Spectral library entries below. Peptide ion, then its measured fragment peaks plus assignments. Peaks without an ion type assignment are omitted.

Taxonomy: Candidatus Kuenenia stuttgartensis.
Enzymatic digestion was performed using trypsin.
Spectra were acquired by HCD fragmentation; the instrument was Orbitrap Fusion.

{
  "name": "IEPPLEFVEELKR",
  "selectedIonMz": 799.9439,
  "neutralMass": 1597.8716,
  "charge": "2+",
  "peaks": [[120.0815, 2, "immonium F"], [175.1199, 5, "y1"], [183.1503, 2, "internal-PL-CO"], [211.1453, 2, "internal-PL"], [215.1402, 4, "a2"], [243.1351, 5, "b2"], [308.1986, 2, "internal-PPL"], [340.1884, 2, "b3"], [416.3004, 2, "y3"], [437.2422, 3, "b4"], [545.3433, 2, "y4"], [630.3567, 12, "y10++"], [670.3746, 2, "y11-NH3++"], [674.3875, 3, "y5"], [678.8831, 82, "y11++"], [679.3843, 100, "y11++ iso1"], [773.4556, 4, "y6"], [920.5256, 5, "y7"], [1049.5674, 5, "y8"], [1162.6527, 3, "y9"], [1259.7058, 9, "y10"], [1356.7581, 7, "y11"]]
}
Estimated confidence: high

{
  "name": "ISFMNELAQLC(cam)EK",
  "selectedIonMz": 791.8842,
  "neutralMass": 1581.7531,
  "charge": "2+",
  "peaks": [[120.0815, 79, "immonium F"], [147.1136, 10, "y1"], [173.1293, 14, "a2"], [183.1138, 10, "b2-H2O"], [201.1245, 20, "b2"], [207.1139, 10, "internal-SF-CO"], [235.1090, 13, "internal-SF"], [244.0939, 10, "internal-NE"], [313.1886, 10, "internal-LAQ"], [330.1829, 52, "b3-H2O"], [348.1938, 19, "b3"], [357.1785, 11, "internal-NEL"], [436.1883, 58, "y3"], [549.2729, 51, "y4"], [576.2513, 9, "b5-NH3"], [660.3048, 17, "y5-NH3"], [677.3315, 36, "y5"], [705.2946, 11, "b6-NH3"], [722.3201, 10, "b6"], [748.3696, 96, "y6"], [861.4543, 82, "y7"], [990.4970, 42, "y8"], [1087.5167, 10, "y9-NH3"], [1104.5405, 100, "y9"], [1235.5813, 45, "y10"], [1382.6504, 24, "y11"], [1469.6829, 19, "y12"]]
}
Estimated confidence: high